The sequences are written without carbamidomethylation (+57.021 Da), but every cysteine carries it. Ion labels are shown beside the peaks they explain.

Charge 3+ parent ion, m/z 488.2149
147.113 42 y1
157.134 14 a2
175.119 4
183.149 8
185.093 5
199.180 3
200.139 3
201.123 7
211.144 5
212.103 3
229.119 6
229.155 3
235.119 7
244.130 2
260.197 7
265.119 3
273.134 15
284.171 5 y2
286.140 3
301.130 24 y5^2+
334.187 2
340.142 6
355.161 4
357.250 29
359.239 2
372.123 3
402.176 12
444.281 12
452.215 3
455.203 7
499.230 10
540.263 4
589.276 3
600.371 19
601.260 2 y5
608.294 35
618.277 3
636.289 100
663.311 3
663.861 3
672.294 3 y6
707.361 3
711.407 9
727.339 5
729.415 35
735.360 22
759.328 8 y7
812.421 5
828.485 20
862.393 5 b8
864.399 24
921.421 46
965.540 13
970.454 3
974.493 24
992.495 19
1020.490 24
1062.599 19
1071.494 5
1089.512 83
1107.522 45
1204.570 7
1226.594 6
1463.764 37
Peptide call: ALQEMMSADSDHK
Match probability: 90%
PTMs: none | Chemical formula: C58H95N17O23S2 | Calculated mass: 1461.6228 Da | Precursor mass error: +0.0 ppm | Matched intensity: 11% | Cleavages seen: 5 of 12 | Stretches of unproven order: A1-M6, D9-D11

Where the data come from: The analysed material came from Caenorhabditis elegans. Sample details: material: whole worm lysate, RNA bait pulldown; time: gravid adult; medium: NGM plates with E. coli HB101. Enzymatic digestion was performed using trypsin. Source instrument: Q Exactive. Note that fragments of known charge are reported as if singly charged.